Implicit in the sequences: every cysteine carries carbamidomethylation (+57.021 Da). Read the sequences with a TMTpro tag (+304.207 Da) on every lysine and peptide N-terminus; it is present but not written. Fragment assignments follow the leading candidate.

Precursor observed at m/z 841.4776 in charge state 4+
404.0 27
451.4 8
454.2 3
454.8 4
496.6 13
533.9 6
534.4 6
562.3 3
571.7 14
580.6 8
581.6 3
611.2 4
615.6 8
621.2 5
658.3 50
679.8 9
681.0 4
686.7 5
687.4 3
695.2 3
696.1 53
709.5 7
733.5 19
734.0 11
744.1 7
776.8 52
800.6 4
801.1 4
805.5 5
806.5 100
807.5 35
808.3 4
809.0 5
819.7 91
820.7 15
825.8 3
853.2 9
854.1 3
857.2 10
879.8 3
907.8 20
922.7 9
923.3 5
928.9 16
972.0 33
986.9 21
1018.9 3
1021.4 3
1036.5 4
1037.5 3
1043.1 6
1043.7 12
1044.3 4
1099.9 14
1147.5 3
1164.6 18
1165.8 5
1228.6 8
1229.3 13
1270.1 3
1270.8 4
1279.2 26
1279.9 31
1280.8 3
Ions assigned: 451.4 [y1] | 580.6 [y2] | 709.5 [y3] | 806.5 [y4] | 404.0 [y4++] | 1036.5 [y6] | 825.8 [y11++] | 679.8 [b6++] | 744.1 [b7++] | 800.6 [b8++] | 857.2 [b9++] | 922.7 [b10++] | 986.9 [b11++] | 658.3 [b11+++] | 1043.1 [b12++] | 696.1 [b12+++] | 1099.9 [b13++] | 733.5 [b13+++] | 1164.6 [b14++] | 776.8 [b14+++] | 1228.6 [b15++] | 819.7 [b15+++] | 1279.2 [b16++] | 853.2 [b16+++] | 928.9 [b18+++] | 972.0 [b19+++] | 562.3 [y2-H2O] | 1147.5 [y7-H2O] | 581.6 [y2 13C] | 807.5 [y4 13C] | 1037.5 [y6 13C]
Leading candidate: ICKPLHELIMQLLEETPEEK - very strong
Mods: only the fixed ones; Formula: C132[13C]21H255N29[15N]6O43S2; Precursor error: +0.1 ppm; Share of listed intensity explained: 74%; Protein match: Platelet-activating factor acetylhydrolase IB subunit alpha2 (Pafah1b2, Q61206); Location: 205-224; Observed mass: 3361.881 Da

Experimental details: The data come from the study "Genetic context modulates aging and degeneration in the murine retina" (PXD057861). Sample source (organism): Mus musculus. Conditions of this sample: material: retina; mixed conditions: nine mouse strains at 4, 12 and 18 months, both sexes, plus pooled carrier channel. Peptides were produced with trypsin as the protease. MS instrument: Orbitrap Eclipse | fragmentation: CID. MS2 resolution: low (0.5 m/z tolerance).